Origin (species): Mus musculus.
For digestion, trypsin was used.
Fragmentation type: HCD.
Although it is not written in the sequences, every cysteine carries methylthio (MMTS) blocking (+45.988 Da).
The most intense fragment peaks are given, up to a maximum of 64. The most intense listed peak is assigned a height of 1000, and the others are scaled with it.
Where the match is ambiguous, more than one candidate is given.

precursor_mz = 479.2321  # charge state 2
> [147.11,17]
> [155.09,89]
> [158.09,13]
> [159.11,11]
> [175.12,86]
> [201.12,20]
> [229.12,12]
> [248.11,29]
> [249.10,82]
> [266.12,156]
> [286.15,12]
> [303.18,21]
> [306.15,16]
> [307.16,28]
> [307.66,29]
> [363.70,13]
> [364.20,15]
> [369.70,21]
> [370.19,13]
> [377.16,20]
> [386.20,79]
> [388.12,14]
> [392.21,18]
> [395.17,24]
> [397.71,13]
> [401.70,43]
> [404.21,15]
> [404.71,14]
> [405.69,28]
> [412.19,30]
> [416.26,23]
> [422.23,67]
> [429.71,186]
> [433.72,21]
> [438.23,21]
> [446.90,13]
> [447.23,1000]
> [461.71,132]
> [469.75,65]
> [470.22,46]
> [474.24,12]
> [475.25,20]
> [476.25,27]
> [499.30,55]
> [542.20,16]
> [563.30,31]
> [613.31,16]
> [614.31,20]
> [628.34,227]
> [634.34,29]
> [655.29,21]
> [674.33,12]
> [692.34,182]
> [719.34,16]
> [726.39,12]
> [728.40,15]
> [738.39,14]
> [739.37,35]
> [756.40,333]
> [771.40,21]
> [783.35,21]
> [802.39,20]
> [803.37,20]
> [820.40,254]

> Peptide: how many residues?
Residue count: 7.

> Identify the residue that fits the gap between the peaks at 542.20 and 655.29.
gap=113.09; residue=leucine or isoleucine (L/I); residue mass=113.08

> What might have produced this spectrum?
HQEM[Oxidation]LQR (confidence 0.99)

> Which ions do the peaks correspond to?
y1-17 (158.09), y1 (175.12), b2-18 (248.11), b2-17 (249.10), b2 (266.12), y2-17 (286.15), y2 (303.18), b3-18 (377.16), b3 (395.17), y6-18^2 (401.70), y3 (416.26), precursor-64^2 (447.23), precursor-18^2 (470.22), y4-64 (499.30), b4 (542.20), y4 (563.30), y5-64 (628.34), b5 (655.29), y5-18 (674.33), y5 (692.34), b6-64 (719.34), y6-64 (756.40), b6 (783.35), y6-18 (802.39), y6-17 (803.37), y6 (820.40)

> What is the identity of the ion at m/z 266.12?
Ion: b2. m/z: 266.12. Corresponds to the first 2 residues (HQ), charge 1+.

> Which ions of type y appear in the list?
y1, y2, y3, y4, y5 and y6.

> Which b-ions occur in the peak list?
b2, b3, b4, b5 and b6.